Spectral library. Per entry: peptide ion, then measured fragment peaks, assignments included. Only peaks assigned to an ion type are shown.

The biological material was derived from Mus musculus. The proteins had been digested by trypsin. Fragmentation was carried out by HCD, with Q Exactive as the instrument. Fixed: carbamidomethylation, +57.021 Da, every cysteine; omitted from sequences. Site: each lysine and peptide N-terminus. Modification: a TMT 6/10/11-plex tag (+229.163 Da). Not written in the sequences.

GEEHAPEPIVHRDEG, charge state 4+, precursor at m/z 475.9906
110.0718	999	imm H
324.1559	153	internal PEP
341.6719	556	b4 2+
377.1909	323	b5 2+
416.2348	257	b2
490.2385	231	b7 2+
517.2838	204	a3
545.2778	582	b3
613.2698	306	y5
682.3374	185	b4
712.3375	301	y6
753.3744	149	b5
922.4752	146	y8
Match probability: 0.99

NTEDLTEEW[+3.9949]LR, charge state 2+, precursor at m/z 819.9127
112.0872	110	imm R-NH3
158.0923	188	y1-NH3
175.1189	784	y1
230.1701	833	whole tag
231.0975	84	internal TE
271.1756	86	y2-NH3
288.2027	131	y2
316.2182	185	a1
344.2128	385	b1
417.2656	151	a2
445.2602	163	b2
461.2505	404	y3-NH3
478.2768	268	y3
574.3031	257	b3
607.3196	256	y4
689.3297	999	b4
802.4148	221	b5
811.4026	171	p-NH3 2+
885.4511	106	b6-H2O
903.4607	147	b6
950.4928	365	y7
1032.5011	147	b7
1161.5532	101	b8
Match probability: 0.90

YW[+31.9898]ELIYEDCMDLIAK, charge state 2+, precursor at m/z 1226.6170
133.0432	36	imm C(cam)
136.0759	122	imm Y
230.1704	999	whole tag
276.0652	51	internal DC
293.1140	31	internal YE
348.1191	47	internal W[+31.9898]E
365.2389	126	a1
376.2761	522	y1
393.2336	173	b1
407.1056	67	internal DCM
408.1414	40	internal YED
447.3134	556	y2
522.1325	45	internal DCMD
560.3973	172	y3
583.3076	122	a2
611.3033	216	b2
673.4809	269	y4
712.3508	287	a3
740.3454	545	b3
788.5086	60	y5
825.4341	153	a4
853.4302	489	b4
938.5203	47	a5
966.5141	286	b5
1079.5831	54	y7
1129.5809	53	b6
1373.6399	39	b8
1486.7075	46	y10
Match probability: 0.90